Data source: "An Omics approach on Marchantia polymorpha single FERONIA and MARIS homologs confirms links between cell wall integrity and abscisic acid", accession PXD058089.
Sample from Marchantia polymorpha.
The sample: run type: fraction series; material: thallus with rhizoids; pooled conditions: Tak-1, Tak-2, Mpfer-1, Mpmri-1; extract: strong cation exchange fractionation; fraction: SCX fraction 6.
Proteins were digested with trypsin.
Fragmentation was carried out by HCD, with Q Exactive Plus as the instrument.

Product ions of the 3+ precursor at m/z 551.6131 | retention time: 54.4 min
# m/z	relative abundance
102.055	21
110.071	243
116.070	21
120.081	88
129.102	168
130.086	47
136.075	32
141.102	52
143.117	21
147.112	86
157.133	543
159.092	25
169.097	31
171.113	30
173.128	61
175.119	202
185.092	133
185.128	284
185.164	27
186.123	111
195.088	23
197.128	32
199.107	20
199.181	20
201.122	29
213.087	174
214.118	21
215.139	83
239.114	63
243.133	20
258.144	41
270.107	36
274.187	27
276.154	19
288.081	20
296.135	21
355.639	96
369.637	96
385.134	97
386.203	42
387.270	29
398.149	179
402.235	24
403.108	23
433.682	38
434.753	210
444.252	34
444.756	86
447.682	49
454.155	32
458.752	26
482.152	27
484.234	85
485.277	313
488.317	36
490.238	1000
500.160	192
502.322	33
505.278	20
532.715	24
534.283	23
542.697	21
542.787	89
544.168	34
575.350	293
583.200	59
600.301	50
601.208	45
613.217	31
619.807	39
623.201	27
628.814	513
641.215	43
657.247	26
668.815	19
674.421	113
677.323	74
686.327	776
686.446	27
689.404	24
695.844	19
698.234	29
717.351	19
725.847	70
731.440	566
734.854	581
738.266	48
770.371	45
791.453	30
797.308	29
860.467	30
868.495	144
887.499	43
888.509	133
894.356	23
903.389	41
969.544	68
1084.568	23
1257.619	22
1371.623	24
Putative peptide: LAPDGDDTHGVSTLVR [confident]
Mods: none
Chemical formula: C69H113N21O26
Calculated monoisotopic mass: 1651.8166 Da
Precursor error: +0.5 ppm
Share of listed intensity explained: 74%
Bonds covered: 15 of 15
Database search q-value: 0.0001
Observed mass: 1651.817 Da
Stretches of unproven order: none
Explained peaks:
110.071	immonium H
141.102	int AP-CO
157.133	a2+
169.097	int AP
175.119	y1+
185.092	int PD-CO
185.128	b2+
195.088	int HG
197.128	int TL-H2O
213.087	int PD
215.139	int TL
239.114	int TH
270.107	int PDG
274.187	y2+
288.081	int DGD
296.135	int THG
385.134	int PDGD
387.270	y3+
403.108	int DGDD
434.753	y8++
485.277	y9++
488.317	y4+
490.238	y14+++
500.160	int PDGDD
542.787	y10++
575.350	y5+
600.301	y11++
601.208	int PDGDDT
619.807	y12-H2O++
628.814	y12++
674.421	y6+
677.323	y13-H2O++
686.327	y13++
725.847	y14-H2O++
731.440	y7+
734.854	y14++
770.371	y15++
868.495	y8+
969.544	y9+
1084.568	y10+